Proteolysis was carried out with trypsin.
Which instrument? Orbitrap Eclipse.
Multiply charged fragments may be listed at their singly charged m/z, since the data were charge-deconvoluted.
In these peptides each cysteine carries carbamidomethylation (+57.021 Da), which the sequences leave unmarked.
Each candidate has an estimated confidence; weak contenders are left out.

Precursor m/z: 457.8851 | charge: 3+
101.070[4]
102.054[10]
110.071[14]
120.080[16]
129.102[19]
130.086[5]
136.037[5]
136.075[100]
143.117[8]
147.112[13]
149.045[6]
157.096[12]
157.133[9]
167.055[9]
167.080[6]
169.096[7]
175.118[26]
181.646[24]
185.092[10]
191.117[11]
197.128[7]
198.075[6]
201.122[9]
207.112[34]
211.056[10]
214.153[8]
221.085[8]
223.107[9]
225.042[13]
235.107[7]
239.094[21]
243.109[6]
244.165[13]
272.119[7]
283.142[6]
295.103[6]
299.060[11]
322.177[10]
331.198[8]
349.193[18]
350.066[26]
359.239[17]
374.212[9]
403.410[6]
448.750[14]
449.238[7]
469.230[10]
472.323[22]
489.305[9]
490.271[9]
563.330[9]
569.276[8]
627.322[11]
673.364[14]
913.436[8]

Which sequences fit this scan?
YAPSYYHVM(ox)PK
ID confidence: almost certain

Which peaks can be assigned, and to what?
147.112 [y1] | 244.165 [y2] | 490.271 [y4] | 627.322 [y5] | 569.276 [y9²⁺] | 235.107 [b2] | 129.102 [y1-H2O] | 130.086 [y1-NH3] | 563.330 [y5-CH4SO] | 207.112 [a2] | 110.071 [H immonium] | 136.075 [Y immonium]